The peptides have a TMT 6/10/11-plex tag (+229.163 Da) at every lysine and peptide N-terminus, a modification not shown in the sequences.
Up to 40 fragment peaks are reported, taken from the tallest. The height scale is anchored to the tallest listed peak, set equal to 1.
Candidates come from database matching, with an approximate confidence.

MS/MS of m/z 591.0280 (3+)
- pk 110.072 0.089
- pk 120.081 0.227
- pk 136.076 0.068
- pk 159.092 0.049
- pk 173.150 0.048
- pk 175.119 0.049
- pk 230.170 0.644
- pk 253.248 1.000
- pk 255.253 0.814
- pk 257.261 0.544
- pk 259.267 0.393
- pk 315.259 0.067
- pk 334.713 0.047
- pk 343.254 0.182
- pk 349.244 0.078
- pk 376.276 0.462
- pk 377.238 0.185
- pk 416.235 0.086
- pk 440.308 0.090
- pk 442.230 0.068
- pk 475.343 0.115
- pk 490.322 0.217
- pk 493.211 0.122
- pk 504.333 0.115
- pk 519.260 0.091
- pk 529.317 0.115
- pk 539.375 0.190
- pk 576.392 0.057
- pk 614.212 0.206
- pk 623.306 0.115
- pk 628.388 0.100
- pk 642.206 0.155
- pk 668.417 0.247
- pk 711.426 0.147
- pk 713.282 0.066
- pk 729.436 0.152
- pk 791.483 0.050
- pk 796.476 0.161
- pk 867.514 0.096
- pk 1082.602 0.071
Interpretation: LPVEQAITNTVK
Confidence in the match: almost certain
Modified residues: only the fixed ones
Bond coverage: 10 of 11
Source protein: ToMV susceptible protein tm-1(GCR26) (KIW84_042900, A0A9D4XC46)
Residues: 734-745
Taxon: Pisum sativum
Identified fragments:
- pk 110.072 0.089 ?
- pk 120.081 0.227 ?
- pk 136.076 0.068 ?
- pk 159.092 0.049 ?
- pk 173.150 0.048 ?
- pk 175.119 0.049 ?
- pk 230.170 0.644 tag ion
- pk 253.248 1.000 ?
- pk 255.253 0.814 ?
- pk 257.261 0.544 ?
- pk 259.267 0.393 ?
- pk 315.259 0.067 a1
- pk 334.713 0.047 ?
- pk 343.254 0.182 b1
- pk 349.244 0.078 ?
- pk 376.276 0.462 y1
- pk 377.238 0.185 ?
- pk 416.235 0.086 ?
- pk 440.308 0.090 b2
- pk 442.230 0.068 EQAI internal
- pk 475.343 0.115 y2
- pk 490.322 0.217 ?
- pk 493.211 0.122 ?
- pk 504.333 0.115 ?
- pk 519.260 0.091 ?
- pk 529.317 0.115 ?
- pk 539.375 0.190 b3
- pk 576.392 0.057 y3
- pk 614.212 0.206 ?
- pk 623.306 0.115 ?
- pk 628.388 0.100 ?
- pk 642.206 0.155 ?
- pk 668.417 0.247 b4
- pk 711.426 0.147 ?
- pk 713.282 0.066 ?
- pk 729.436 0.152 ?
- pk 791.483 0.050 y5
- pk 796.476 0.161 b5
- pk 867.514 0.096 b6
- pk 1082.602 0.071 ?

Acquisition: The material is from Lathyrus oleraceus subsp. oleraceus. Conditions of this sample: material: seed protein isolate. enzyme=trypsin. Which instrument? Q Exactive.